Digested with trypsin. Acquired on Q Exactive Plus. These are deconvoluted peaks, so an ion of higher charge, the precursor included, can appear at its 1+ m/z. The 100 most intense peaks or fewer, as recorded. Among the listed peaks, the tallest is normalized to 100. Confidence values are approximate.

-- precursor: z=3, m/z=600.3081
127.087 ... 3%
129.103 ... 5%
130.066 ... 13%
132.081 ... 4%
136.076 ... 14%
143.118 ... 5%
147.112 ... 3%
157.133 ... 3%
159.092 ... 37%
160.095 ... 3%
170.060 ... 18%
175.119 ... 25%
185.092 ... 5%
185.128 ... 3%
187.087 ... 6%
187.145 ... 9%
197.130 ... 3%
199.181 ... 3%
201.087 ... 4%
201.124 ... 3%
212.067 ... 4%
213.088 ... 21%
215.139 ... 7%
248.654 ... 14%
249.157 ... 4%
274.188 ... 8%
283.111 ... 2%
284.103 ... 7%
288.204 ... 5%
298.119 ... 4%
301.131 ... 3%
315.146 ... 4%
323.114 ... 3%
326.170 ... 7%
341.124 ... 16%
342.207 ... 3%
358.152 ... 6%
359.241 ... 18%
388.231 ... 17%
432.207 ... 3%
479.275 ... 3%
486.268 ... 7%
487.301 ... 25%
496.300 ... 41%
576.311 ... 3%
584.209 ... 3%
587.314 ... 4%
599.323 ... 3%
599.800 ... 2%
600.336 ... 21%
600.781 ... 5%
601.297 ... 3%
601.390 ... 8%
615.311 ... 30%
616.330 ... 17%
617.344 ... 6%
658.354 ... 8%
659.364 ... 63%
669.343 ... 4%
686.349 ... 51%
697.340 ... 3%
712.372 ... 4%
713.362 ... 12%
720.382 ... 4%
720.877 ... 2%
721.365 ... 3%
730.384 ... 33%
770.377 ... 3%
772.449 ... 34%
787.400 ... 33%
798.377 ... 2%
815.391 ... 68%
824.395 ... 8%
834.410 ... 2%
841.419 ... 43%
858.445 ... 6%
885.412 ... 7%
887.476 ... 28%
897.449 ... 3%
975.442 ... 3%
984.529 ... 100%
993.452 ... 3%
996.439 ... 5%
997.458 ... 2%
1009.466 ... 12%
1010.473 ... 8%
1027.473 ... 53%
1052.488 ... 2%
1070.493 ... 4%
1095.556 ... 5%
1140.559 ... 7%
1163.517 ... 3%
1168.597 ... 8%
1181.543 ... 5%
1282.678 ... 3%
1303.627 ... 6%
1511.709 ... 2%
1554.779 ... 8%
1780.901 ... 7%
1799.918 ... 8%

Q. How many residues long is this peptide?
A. It contains 15 residues.

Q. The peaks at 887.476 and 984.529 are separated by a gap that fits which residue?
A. The gap comes to 97.053. The residue that fits is proline (P), residue mass 97.053.

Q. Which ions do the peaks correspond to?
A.
- y1, 175.119
- y2, 288.204
- y3, 359.241
- y4, 496.300
- y4(2+), 248.654
- y5, 659.364
- y6, 772.449
- y7, 887.476
- y8, 984.529
- b4, 486.268
- b5, 615.311
- b6, 686.349
- b7, 815.391
- b9, 1027.473
- b10, 1140.559
- b11, 1303.627
- b13, 1511.709
- y4-NH3, 479.275
- y9-H2O, 1095.556
- b2-NH3(2+), 127.087
- b9-H2O, 1009.466
- a5, 587.314
- a6, 658.354
- a7, 787.400
- int. AI-CO, 157.133
- int. PD-CO, 185.092
- int. AI, 185.128
- int. EA, 201.087
- int. LS, 201.124
- int. PD, 213.088
- int. YH, 301.131
- int. PDI, 326.170
- int. PDIYHA, 697.340
- immonium Y, 136.076
- y4(2+) isotope, 249.157
- b9-H2O isotope, 1010.473

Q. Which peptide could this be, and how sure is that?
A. RLSEEAEPDIYHAIR
Confidence in the match: very high, 99%

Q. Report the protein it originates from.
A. Phosphoenolpyruvate carboxykinase (ATP) (pckA, A0A7H8UF46), residues 290 to 304.

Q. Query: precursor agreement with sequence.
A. The computed m/z is 600.3076; the error is therefore +0.8 ppm.